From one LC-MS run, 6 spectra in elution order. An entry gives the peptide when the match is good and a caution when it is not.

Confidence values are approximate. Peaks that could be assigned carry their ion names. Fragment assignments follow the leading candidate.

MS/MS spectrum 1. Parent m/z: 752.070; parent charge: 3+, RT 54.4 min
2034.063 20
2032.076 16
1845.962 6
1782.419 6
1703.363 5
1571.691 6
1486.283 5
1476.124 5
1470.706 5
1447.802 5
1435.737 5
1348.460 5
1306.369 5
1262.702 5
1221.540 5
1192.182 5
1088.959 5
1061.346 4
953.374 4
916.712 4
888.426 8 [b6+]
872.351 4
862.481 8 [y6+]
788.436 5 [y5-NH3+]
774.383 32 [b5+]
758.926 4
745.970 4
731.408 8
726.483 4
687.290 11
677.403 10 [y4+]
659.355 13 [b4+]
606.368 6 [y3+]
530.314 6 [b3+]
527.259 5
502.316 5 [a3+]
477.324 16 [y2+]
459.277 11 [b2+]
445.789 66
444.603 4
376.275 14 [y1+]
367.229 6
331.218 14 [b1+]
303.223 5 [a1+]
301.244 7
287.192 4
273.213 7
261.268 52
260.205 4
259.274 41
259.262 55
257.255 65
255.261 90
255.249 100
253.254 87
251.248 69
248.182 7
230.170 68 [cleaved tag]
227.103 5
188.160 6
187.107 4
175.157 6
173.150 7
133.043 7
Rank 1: [+229.1629]-TQAEN[+0.9840]NM[+15.9949]K[+229.1629]GQAETK[+229.1629]
Reliability: 0.90
Mods: a TMT 6/10/11-plex tag on the N-terminus, deamidation on N5, oxidation on M7, a TMT 6/10/11-plex tag on K8 and a TMT 6/10/11-plex tag on K14

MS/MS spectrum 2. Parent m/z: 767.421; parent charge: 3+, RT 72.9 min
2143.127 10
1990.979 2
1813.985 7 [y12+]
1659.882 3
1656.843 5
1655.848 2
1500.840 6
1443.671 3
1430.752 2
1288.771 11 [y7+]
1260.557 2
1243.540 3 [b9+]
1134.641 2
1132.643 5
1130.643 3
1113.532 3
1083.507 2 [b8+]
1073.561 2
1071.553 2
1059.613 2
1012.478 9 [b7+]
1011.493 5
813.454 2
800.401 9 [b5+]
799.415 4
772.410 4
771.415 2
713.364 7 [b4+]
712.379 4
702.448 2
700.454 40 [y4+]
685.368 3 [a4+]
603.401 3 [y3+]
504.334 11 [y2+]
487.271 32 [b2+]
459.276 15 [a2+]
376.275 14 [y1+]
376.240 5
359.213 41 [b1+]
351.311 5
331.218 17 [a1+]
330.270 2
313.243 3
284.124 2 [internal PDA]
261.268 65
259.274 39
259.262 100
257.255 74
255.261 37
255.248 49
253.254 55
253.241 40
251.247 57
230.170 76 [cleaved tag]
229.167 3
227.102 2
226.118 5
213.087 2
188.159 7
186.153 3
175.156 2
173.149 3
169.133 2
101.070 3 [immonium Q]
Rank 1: [+229.1629]-EQPQ[+0.9840]SPDAC[+57.0215]K[+229.1629]PVQK[+229.1629]
Reliability: 0.95
Mods: a TMT 6/10/11-plex tag on the N-terminus, deamidation on Q4, carbamidomethylation on C9, a TMT 6/10/11-plex tag on K10 and a TMT 6/10/11-plex tag on K14

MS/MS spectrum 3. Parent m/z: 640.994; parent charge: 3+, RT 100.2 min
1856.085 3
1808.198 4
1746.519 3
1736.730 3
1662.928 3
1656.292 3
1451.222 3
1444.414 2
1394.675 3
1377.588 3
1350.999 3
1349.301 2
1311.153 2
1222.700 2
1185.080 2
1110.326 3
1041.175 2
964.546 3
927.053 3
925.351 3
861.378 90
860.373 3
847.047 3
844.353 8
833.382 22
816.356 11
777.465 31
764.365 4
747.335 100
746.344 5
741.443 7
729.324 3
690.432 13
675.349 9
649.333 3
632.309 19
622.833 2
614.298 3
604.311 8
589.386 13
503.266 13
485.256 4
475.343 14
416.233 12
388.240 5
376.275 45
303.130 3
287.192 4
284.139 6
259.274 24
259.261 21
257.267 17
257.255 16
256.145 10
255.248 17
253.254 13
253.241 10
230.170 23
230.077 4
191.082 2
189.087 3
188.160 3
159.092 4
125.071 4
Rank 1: none found

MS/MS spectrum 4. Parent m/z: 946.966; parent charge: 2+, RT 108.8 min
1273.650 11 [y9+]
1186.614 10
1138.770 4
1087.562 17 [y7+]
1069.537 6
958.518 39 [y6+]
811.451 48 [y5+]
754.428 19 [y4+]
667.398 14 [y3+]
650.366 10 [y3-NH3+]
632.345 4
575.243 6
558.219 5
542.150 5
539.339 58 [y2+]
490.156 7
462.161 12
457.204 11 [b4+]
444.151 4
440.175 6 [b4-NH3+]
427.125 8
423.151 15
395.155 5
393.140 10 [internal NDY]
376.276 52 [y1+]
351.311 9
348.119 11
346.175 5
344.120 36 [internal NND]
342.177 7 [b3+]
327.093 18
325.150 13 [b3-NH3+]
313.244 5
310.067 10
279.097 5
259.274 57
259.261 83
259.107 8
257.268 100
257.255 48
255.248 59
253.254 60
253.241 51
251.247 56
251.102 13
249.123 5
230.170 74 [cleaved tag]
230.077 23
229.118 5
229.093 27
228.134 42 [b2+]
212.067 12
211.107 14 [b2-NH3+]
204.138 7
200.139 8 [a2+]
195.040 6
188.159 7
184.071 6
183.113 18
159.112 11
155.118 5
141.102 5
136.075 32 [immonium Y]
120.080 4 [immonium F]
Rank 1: LNNDYSVEFGSQYK[+229.1629]
Reliability: 0.99
Mods: a TMT 6/10/11-plex tag on K14

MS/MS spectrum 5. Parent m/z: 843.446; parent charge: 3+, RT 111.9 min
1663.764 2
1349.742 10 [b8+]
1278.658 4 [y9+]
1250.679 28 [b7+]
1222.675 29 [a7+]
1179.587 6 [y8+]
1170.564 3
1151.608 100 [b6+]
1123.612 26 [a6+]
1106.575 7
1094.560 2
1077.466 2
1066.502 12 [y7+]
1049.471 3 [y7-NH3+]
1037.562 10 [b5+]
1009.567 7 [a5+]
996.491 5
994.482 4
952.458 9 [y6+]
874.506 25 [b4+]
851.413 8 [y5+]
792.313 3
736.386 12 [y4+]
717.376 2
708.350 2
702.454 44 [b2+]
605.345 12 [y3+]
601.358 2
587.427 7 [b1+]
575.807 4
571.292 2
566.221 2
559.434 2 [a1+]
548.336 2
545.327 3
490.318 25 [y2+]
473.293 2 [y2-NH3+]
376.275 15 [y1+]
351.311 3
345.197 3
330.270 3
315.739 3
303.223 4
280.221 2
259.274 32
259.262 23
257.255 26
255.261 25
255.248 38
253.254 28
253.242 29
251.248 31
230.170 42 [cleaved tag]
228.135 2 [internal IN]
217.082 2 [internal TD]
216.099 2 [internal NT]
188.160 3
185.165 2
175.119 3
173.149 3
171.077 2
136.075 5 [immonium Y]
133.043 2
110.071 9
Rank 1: [+229.1629]-K[+229.1629]N[+0.9840]GDYNVVINTDMN[+0.9840]NK[+229.1629]
Reliability: 0.98
Mods: a TMT 6/10/11-plex tag on the N-terminus, a TMT 6/10/11-plex tag on K1, deamidation on N2, deamidation on N14 and a TMT 6/10/11-plex tag on K16

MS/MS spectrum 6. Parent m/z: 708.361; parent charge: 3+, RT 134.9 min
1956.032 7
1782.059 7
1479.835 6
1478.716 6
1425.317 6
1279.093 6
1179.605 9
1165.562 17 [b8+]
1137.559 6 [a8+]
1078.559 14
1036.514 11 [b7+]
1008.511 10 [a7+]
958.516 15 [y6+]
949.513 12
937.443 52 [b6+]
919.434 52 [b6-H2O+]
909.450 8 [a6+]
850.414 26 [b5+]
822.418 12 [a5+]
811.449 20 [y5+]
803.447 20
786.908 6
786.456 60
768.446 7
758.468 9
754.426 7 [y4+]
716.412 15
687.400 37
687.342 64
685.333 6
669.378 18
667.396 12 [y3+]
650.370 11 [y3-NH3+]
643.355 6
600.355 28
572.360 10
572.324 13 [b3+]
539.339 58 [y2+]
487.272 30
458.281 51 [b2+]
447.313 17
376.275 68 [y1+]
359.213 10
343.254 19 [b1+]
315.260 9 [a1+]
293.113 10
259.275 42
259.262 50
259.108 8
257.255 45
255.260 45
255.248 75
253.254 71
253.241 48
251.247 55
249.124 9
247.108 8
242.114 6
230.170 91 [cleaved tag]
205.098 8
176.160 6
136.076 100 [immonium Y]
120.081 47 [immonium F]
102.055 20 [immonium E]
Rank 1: [+229.1629]-LN[+0.9840]NDYSVEFGSQYK[+229.1629]
Reliability: 0.98
Mods: a TMT 6/10/11-plex tag on the N-terminus, deamidation on N2 and a TMT 6/10/11-plex tag on K14

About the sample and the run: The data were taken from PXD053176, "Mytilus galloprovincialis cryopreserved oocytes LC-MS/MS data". Taxonomy: Mytilus galloprovincialis. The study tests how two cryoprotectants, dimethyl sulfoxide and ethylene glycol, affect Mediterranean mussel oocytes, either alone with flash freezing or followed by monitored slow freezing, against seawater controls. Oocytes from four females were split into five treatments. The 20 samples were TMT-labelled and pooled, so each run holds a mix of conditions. Recorded for this sample: material: oocytes; multiplexed conditions: seawater control, DMSO 1.5 M, ethylene glycol 1.5 M, each cryoprotectant with flash freezing or monitored slow freezing; fraction: 3. The protease here was trypsin. The instrument was LTQ Orbitrap Elite.